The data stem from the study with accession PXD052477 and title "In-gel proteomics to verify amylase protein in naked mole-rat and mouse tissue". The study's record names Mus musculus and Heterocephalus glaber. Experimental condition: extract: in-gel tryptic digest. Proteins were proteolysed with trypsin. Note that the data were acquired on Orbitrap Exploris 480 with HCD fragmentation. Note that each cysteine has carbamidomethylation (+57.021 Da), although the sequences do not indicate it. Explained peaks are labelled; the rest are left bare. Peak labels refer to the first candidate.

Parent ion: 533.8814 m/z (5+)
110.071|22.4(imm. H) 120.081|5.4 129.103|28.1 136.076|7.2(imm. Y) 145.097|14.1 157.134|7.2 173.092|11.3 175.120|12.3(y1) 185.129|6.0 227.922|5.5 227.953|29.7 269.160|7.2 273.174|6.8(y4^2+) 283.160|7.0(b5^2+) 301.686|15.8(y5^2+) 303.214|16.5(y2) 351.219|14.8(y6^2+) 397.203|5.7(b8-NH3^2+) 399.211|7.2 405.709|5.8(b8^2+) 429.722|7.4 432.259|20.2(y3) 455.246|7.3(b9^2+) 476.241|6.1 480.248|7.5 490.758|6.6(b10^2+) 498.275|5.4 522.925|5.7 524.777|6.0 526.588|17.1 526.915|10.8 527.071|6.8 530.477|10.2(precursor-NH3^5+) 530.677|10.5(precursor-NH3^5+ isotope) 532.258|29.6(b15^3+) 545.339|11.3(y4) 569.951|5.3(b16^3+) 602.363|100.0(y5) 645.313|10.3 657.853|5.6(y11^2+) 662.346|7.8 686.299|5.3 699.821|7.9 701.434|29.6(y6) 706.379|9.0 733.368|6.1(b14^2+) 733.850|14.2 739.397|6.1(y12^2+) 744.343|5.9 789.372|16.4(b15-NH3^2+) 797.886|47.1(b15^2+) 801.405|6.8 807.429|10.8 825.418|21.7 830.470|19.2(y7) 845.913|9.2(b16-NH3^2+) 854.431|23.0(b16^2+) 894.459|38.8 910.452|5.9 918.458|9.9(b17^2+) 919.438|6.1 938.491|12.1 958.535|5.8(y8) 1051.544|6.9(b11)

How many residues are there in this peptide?
The peptide has 24 residues.

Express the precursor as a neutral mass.
In daltons, 2664.371, from (m/z − 1.00728) × 5.

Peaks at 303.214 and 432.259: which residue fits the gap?
The spacing comes out at 129.045. That corresponds to glutamate (E), residue mass 129.043.

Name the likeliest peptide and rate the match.
- KLEGHSSAVAAHYNELQEVGLEKR (prob. 99%)

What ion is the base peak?
The ion at m/z 602.363 is y5, corresponding to the last 5 residues (GLEKR), charge 1+.

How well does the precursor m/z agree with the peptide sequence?
The theoretical m/z is 533.8797, which gives an error of +3.2 ppm.